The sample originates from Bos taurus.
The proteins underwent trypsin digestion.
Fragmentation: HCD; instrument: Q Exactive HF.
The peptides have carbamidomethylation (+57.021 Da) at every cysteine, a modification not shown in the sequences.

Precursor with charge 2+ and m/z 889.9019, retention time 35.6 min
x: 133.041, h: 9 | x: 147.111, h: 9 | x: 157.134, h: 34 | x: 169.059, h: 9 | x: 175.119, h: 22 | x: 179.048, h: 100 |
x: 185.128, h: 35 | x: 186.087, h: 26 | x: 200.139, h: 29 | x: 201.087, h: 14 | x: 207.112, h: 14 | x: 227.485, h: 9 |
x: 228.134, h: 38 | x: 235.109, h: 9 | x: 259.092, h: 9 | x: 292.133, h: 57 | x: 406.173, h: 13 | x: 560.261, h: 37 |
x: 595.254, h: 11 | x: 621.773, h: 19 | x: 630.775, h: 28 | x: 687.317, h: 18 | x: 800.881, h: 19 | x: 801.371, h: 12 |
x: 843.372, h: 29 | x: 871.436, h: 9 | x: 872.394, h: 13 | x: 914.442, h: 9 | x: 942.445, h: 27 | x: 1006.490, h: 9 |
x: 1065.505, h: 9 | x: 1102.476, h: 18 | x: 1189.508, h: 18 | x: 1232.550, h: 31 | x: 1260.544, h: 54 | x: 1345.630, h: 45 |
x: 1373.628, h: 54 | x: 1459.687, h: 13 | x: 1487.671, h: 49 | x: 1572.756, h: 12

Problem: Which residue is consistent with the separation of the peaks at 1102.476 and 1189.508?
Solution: The spacing comes out at 87.032. That corresponds to serine (S), residue mass 87.032.

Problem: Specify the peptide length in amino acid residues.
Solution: It has 16 residues.

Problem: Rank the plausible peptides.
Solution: GQMSRPGEVCSALNLC
Reliability: 99%

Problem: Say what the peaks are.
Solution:
m/z 179.048: y1+
m/z 292.133: y2+
m/z 406.173: y3+
m/z 186.087: b2+
m/z 560.261: b5+
m/z 843.372: b8+
m/z 942.445: b9+
m/z 1102.476: b10+
m/z 1189.508: b11+
m/z 595.254: b11++
m/z 1260.544: b12+
m/z 630.775: b12++
m/z 1373.628: b13+
m/z 687.317: b13++
m/z 1487.671: b14+
m/z 800.881: b15++
m/z 169.059: b2-NH3+
m/z 621.773: b12-H2O++
m/z 1232.550: a12+
m/z 1345.630: a13+
m/z 157.134: internal-AL-CO
m/z 185.128: internal-AL
m/z 200.139: internal-LN-CO
m/z 228.134: internal-LN
m/z 133.041: immonium C(cam)

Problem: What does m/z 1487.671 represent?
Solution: The peak at m/z 1487.671 belongs to b14+, i.e. the first 14 residues (GQMSRPGEVCSALN), charge 1+.